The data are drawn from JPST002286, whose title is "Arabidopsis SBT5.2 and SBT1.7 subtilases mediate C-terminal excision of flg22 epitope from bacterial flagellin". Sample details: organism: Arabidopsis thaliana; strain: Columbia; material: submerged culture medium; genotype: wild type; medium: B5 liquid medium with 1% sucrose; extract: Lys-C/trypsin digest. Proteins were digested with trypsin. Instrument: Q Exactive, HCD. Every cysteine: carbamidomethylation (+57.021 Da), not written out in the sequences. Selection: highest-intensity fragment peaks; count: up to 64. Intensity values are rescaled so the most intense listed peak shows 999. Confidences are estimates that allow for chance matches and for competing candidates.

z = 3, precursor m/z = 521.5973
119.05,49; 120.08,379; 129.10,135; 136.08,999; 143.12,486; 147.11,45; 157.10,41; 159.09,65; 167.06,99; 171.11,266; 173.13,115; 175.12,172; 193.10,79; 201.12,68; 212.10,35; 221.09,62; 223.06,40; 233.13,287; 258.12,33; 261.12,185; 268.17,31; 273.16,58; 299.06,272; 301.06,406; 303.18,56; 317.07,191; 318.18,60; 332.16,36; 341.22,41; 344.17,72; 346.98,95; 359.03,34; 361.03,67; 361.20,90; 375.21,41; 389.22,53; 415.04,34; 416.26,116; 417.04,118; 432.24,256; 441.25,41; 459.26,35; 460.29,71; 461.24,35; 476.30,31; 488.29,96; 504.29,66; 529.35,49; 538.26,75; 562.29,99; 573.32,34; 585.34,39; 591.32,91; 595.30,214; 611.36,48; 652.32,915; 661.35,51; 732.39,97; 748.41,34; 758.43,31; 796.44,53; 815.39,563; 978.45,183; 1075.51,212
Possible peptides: {"AVLGFPYYGYAWR": "99%"}
Mods: none | Chemical formula: C79H103N17O17 | Calculated mass: 1561.7718 Da | Precursor mass error: -1.1 ppm | Bonds covered: 10 of 12 | Order not fixed by the main ion series: A1-V2, L3-G4
Ion assignments:
ion	m/z
y1	175.12
y2	361.20
y3	432.24
y4	595.30
y5	652.32
y6	815.39
y7	978.45
y8	1075.51
y8(2+)	538.26
b2	171.11
b4	341.22
b5	488.29
b6	585.34
b7	748.41
y2-NH3	344.17
a2	143.12
a5	460.29
internal-YG-CO	193.10
internal-YG	221.09
internal-PY-CO	233.13
internal-AW	258.12
internal-PY	261.12
internal-LGF	318.18
immonium F	120.08
immonium Y	136.08
immonium W	159.09
Probably co-isolated: RFSLSPNFGIFFK [z=3] - y1 147.11, y3 441.25, b4 504.29, b5 591.32, y5 611.36, y6 758.43